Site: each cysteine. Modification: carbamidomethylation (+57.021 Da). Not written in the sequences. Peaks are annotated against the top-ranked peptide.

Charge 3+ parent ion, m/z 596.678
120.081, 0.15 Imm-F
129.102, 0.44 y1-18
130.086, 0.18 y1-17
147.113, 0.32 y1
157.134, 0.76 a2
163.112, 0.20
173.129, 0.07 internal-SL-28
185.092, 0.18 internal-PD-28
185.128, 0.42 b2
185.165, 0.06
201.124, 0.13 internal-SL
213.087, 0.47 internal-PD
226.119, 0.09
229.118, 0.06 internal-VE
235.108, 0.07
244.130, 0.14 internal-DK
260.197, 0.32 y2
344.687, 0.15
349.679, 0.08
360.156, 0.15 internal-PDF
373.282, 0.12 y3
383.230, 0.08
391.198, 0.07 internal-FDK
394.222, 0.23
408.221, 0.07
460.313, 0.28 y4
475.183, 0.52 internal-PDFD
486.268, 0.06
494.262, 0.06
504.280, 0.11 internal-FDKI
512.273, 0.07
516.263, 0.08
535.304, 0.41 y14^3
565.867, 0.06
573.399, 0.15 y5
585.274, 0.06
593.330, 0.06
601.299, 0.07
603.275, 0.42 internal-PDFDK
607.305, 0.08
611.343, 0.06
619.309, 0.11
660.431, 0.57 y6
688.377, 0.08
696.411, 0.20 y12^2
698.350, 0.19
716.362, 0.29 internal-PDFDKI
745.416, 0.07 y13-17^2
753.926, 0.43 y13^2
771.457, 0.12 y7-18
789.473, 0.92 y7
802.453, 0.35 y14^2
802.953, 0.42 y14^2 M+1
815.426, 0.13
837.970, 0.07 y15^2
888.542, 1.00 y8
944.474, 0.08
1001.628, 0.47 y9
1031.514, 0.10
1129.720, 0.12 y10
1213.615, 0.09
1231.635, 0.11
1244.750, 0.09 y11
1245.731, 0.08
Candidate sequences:
#1 LAPDFDKIVESLSLLK (confidence 0.99)
Modifications: none
Elemental formula: C83H138N18O25
Calculated mass: 1787.0081 Da
Share of listed intensity explained: 81%
Backbone bonds with an ion: 15 of 15
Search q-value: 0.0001

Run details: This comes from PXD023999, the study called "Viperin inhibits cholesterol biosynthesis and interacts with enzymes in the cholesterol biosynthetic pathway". The biological material was derived from Homo sapiens. Conditions of this sample: strain: HEK293T; material: cells; genotype: 3x-FLAG-viperin overexpression; treatment: anti-FLAG pull-down; extract: anti-FLAG immunoprecipitation. The proteins were cleaved with trypsin. Instrument = Orbitrap Fusion; fragmentation = HCD.